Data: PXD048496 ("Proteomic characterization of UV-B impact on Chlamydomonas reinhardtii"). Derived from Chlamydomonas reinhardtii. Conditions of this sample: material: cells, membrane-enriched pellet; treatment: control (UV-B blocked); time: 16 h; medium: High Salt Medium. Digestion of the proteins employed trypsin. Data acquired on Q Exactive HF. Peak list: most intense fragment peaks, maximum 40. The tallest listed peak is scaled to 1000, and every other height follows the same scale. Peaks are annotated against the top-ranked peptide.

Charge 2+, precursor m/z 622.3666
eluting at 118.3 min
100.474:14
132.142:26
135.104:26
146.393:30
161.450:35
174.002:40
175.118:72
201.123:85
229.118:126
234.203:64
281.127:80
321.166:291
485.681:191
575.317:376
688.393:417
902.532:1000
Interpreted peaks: 175.118 is y1, 575.317 is y5, 688.393 is y6, 902.532 is y8, 229.118 is b2, 201.123 is a2
Plausible peptides:
  DIITILESAIR	near certain, 99%
Precursor error: +0.2 ppm
Share of listed intensity explained: 72%
Bond coverage: 5 of 10
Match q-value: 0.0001
Neutral mass: 1242.719 Da
Order not fixed by the main ion series: D1-I2, T4-I5, E7-I10